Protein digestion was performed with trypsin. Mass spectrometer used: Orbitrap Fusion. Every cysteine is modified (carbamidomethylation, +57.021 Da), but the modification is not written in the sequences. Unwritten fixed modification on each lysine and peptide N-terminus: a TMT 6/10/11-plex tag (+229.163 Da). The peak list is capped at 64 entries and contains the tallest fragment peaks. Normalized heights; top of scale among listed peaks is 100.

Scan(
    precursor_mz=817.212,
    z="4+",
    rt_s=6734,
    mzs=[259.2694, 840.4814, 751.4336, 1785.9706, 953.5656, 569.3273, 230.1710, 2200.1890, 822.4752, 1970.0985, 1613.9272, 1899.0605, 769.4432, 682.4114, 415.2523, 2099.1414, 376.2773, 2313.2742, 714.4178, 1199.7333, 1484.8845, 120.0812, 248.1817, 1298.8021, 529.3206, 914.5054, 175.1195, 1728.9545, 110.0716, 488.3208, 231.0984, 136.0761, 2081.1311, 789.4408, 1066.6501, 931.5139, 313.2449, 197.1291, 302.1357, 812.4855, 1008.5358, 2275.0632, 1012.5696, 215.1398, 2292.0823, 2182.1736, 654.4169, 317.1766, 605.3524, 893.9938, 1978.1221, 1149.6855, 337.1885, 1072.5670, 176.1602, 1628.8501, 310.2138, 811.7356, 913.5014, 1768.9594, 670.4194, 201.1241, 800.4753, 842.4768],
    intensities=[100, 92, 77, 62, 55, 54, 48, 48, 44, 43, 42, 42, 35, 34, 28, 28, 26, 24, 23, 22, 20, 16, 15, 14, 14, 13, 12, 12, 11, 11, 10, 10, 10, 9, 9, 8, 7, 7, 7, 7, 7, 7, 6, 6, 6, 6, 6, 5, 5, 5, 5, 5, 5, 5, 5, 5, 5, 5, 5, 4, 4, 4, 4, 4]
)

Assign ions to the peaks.
175.1195: y1 +R
488.3208: y4 +SLI
714.4178: y6 +PE
842.4768: y7 +Q
1199.7333: y8 +K
1298.8021: y9 +V
1484.8845: y10 +W
1613.9272: y11 +E
1728.9545: y12 +D
1785.9706: y13 +G
1899.0605: y14 +I
1970.0985: y15 +A
2099.1414: y16 +E
2200.1890: y17 +T
2313.2742: y18 +I
415.2523: b2 +AN
569.3273: b4 +PG
682.4114: b5 +L
769.4432: b6 +S
840.4814: b7 +A
953.5656: b8 +I
1066.6501: b9 +I
1768.9594: y13-NH3
2081.1311: y16-H2O
2182.1736: y17-H2O
751.4336: b6-H2O
822.4752: b7-H2O
1149.6855: b10-H2O
654.4169: a5
812.4855: a7
197.1291: internal IT-H2O
201.1241: internal LS
215.1398: internal IT
231.0984: internal TE
302.1357: internal TEA
230.1710: whole tag

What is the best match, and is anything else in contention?
ANPGLSAIITEAIGDEWVKQPESLIR (firm, 99%)

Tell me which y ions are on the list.
y1, y4, y6, y7, y8, y9, y10, y11, y12, y13, y14, y15, y16, y17 and y18.

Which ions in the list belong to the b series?
b2, b4, b5, b6, b7, b8 and b9.

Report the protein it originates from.
Glycogen phosphorylase (glgP, P39123), residues 461 to 486.

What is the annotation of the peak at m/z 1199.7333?
m/z 1199.7333, ion y8, the last 8 residues (KQPESLIR), charge 1+.